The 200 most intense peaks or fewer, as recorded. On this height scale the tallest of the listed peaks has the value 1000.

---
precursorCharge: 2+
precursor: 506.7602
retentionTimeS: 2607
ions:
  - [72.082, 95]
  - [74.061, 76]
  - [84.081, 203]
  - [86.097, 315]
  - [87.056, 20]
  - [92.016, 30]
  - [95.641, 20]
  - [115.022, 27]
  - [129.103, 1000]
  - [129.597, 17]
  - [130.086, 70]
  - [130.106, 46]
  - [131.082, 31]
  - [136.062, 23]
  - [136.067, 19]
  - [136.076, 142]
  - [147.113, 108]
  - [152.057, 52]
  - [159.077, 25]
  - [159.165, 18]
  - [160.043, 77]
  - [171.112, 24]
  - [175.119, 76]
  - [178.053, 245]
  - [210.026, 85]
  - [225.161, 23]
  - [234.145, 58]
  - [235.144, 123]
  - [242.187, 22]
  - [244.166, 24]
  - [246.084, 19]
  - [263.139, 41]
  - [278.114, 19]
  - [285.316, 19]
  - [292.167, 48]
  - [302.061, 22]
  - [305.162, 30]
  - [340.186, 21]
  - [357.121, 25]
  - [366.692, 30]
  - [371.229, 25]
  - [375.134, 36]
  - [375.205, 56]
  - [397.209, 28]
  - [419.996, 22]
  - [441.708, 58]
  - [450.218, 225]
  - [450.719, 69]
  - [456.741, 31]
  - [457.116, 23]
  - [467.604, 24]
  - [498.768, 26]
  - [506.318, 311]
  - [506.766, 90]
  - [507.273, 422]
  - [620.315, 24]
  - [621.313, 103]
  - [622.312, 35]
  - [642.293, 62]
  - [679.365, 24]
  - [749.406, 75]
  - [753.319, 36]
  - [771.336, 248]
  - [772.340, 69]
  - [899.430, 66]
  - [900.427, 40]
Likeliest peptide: IKEMNYSK
Assignment confidence: 99%
Calculated mass: 1011.5059 Da
Bond coverage: 6 of 7
Observed mass: 1011.506 Da
Residues the ladder does not order: M4-N5
Matched peaks:
- 147.113: y1
- 234.145: y2
- 397.209: y3
- 642.293: y5
- 771.336: y6
- 899.430: y7
- 450.218: y7++
- 242.187: b2
- 371.229: b3
- 129.103: y1-H2O
- 130.086: y1-NH3
- 753.319: y6-H2O
- 441.708: y7-NH3++
- 225.161: b2-NH3
- 357.121: internal EMN-H2O
- 375.134: internal EMN
- 84.081: imm(K-NH3)
- 86.097: imm(L/I)
- 87.056: imm(N)
- 136.076: imm(Y)
- 130.106: y1-H2O 13C
- 450.719: y7++ 13C
- 772.340: y6 13C
- 900.427: y7 13C

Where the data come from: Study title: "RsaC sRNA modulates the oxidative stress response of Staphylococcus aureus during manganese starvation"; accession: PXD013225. In terms of species, the sample is from Staphylococcus aureus. Sample details: material: cytoplasmic proteins; method: label-free nanoLC-MS/MS. Peptides were produced with trypsin as the protease.